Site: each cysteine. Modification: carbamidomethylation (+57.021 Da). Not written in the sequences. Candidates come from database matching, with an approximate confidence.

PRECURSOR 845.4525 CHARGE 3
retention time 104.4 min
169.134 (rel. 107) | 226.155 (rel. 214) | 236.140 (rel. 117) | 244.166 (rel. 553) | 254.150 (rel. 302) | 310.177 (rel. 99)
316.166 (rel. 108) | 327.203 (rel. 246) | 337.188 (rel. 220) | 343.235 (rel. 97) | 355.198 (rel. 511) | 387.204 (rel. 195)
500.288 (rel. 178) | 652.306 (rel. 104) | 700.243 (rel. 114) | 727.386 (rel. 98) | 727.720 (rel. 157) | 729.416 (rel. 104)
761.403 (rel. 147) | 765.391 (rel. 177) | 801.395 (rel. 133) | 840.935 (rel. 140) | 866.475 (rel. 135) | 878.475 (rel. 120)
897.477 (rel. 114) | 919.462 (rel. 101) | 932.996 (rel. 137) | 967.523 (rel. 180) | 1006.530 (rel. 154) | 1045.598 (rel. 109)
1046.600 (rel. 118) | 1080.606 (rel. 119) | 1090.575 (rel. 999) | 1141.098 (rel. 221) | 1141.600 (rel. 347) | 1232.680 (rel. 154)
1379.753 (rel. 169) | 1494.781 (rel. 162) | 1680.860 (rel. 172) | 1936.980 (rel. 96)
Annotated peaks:
226.16	a3
236.14	b3-H2O
244.17	y2
254.15	b3
316.17	internal PAF
327.20	a4
337.19	b4-H2O
343.24	y3
355.20	b4
387.20	internal PAFA
500.29	internal PAFAL
729.42	y7
840.94	y15++
866.48	y8
897.48	y16++
933.00	y17++
967.52	y9
1006.53	y18++
1080.61	y10
1090.58	y20++
1141.10	y21++
1141.60	y21++ M+1
1379.75	y13
1494.78	y14
1680.86	y15
Likeliest peptide: GPVTPAFALWDGELLTHSGLEVPK
Confidence: 0.99
Molecular formula: C118H180N28O34
Theoretical neutral mass: 2533.3217 Da
Precursor error: +5.5 ppm
Matched intensity: 76%
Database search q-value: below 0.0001
Source protein: SPRY domain-containing protein 4 (Spryd4, G3HRN5)
Location: 182-205
Species: Cricetulus griseus
Residues whose order the peaks leave open: G1-V3, P5-A6, G12-L14, S18-E21, P23-K24

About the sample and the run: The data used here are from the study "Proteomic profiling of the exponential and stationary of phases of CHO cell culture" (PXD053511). This one is from Cricetulus griseus. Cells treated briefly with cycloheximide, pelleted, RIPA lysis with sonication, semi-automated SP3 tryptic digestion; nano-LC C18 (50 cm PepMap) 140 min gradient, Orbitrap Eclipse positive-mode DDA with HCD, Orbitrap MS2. Proteins were proteolysed with trypsin. MS2 spectra: HCD, acquired on Orbitrap Eclipse.